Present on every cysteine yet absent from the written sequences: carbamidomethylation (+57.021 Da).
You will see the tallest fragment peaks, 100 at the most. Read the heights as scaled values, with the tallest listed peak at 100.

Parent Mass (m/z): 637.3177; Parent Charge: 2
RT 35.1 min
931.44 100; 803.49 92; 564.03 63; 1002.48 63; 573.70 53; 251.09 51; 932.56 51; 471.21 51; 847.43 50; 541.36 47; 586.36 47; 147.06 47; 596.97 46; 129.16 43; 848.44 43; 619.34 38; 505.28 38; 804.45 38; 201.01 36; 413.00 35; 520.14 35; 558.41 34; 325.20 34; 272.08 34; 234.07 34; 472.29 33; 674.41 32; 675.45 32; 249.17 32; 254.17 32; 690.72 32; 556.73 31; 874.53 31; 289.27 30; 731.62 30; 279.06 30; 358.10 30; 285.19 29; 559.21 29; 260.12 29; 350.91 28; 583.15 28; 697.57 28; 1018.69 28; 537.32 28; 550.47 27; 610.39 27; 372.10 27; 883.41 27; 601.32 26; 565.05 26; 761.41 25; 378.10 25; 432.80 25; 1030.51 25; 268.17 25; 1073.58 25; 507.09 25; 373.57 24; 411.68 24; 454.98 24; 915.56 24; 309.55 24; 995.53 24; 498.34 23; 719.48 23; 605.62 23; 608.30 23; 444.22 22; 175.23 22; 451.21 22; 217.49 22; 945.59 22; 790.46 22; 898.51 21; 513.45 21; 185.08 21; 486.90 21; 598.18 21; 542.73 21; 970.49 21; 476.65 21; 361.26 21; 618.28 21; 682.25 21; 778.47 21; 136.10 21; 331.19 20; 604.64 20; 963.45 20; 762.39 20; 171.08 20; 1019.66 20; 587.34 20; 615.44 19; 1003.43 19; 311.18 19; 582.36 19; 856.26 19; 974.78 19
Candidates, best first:
  EAAAGAEDDALLK	confident
Modifications: none
Formula: C53H88N14O22
Error: +0.9 ppm
Cleavages seen: 9 of 12
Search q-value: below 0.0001
Order not shown by the fragments: E1-A2, A10-L11
Identified fragments:
- 129.16: y1-H2O
- 147.06: y1
- 201.01: b2
- 254.17: b3-H2O
- 260.12: y2
- 272.08: b3
- 325.20: b4-H2O
- 372.10: a5
- 444.22: y4
- 471.21: b6
- 537.32: y11²⁺
- 674.41: y6
- 803.49: y7
- 804.45: y7 M+1
- 874.53: y8
- 883.41: b10-H2O
- 931.44: y9
- 932.56: y9 M+1
- 1002.48: y10
- 1003.43: y10 M+1
- 1073.58: y11

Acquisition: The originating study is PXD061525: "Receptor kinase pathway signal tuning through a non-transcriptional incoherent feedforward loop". Species of origin: Arabidopsis thaliana. Recorded for this sample: treatment: CLE45 peptide; material: roots; dose: 20 nM; time: 3 h treatment; extract: anti-GFP immunoprecipitate, gel lane 15-250 kDa. The digestion used trypsin. The instrument used was Orbitrap Fusion. Fragment m/z values are accurate only to about 0.5.